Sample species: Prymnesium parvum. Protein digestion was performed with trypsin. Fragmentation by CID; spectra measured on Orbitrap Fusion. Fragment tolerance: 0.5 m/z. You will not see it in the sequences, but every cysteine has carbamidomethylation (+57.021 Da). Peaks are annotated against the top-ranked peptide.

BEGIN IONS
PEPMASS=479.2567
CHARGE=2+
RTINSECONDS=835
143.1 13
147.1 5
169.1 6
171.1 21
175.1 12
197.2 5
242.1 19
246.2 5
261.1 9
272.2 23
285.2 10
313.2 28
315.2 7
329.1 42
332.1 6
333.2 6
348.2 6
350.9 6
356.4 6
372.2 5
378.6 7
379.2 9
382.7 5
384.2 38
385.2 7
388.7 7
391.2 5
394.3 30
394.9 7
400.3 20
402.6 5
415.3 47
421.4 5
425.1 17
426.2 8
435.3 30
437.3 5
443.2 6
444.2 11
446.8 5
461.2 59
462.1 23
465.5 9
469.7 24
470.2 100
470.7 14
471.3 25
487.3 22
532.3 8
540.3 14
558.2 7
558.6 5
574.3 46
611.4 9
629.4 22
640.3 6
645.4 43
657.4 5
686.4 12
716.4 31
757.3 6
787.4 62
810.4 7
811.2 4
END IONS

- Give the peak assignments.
  * 143.1 = a(2)
* 171.1 = b(2)
* 175.1 = y(1)
* 242.1 = b(3)
* 272.2 = y(2)
* 285.2 = a(4)
* 313.2 = b(4)
* 329.1 = y(3)
* 384.2 = b(5)
* 385.2 = b(5) 13C
* 394.3 = y(9)(2+)
* 400.3 = y(4)
* 443.2 = a(6)
* 444.2 = y(10)(2+)
* 470.2 = precursor-H2O(2+)
* 487.3 = y(5)
* 540.3 = b(7)-H2O
* 558.2 = b(7)
* 574.3 = y(6)
* 611.4 = b(8)-H2O
* 629.4 = b(8)
* 645.4 = y(7)
* 686.4 = b(9)
* 716.4 = y(8)
* 787.4 = y(9)

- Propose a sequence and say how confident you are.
  AVAAASSAGPR - 99%

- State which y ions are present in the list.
  y1, y2, y3, y4, y5, y6, y7, y8, y9 and y10.

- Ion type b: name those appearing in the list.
  b2, b3, b4, b5, b7, b8 and b9.

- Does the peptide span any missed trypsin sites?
  Missed sites: 0.